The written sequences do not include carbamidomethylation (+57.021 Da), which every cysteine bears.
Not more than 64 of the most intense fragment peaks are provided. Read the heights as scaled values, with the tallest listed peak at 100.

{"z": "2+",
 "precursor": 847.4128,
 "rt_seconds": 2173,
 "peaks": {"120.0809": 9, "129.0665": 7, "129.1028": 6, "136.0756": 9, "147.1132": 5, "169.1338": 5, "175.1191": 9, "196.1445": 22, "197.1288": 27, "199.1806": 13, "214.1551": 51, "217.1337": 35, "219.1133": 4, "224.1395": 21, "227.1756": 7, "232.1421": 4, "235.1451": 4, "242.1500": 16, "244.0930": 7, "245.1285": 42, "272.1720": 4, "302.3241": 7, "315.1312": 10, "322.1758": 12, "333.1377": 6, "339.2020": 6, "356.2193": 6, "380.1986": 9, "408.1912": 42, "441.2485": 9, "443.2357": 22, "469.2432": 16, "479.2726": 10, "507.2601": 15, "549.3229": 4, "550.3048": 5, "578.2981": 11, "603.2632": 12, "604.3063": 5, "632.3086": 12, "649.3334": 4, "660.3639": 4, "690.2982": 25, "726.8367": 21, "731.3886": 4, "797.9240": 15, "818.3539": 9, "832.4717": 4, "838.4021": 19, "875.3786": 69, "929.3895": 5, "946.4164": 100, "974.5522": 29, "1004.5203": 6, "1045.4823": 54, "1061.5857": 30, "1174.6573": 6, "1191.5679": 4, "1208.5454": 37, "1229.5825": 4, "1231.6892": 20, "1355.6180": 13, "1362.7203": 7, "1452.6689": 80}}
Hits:
1. QLPFYVAGQSCPNGR - 99%
Formula: C74H112N22O22S
Cleavages seen: 12 of 14
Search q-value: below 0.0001
Protein match: GTP-binding nuclear protein (QR46_3128, A0A132NSD0)
Taxon: Giardia duodenalis
What each peak is: y1 at 175.1191, y2 at 232.1421, y4 at 443.2357, y5 at 603.2632, y6 at 690.2982, y7 at 818.3539, y8 at 875.3786, y9 at 946.4164, y10 at 1045.4823, y11 at 1208.5454, y12 at 1355.6180, y13 at 1452.6689, y13^2 at 726.8367, b2 at 242.1500, b3 at 339.2020, b5 at 649.3334, b9 at 1004.5203, y9-NH3 at 929.3895, b2-H2O at 224.1395, b3-NH3 at 322.1758, b4-NH3 at 469.2432, b5-NH3 at 632.3086, a2 at 214.1551, precursor-H2O^2 at 838.4021, internal AG at 129.0665, internal PF-CO at 217.1337, internal PF at 245.1285, internal PFY at 408.1912, internal PFYV at 507.2601, internal PFYVA at 578.2981, Imm-F at 120.0809, Imm-Y at 136.0756

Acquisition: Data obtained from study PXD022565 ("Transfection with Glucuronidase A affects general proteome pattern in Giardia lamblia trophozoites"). The sample under study is from Giardia duodenalis assemblage B. Recorded for this sample: strain: WBC6; material: trophozoites; genotype: wild type (untransfected); medium: modified TYI-S-33. enzyme=trypsin. Measured on Q Exactive HF (HCD).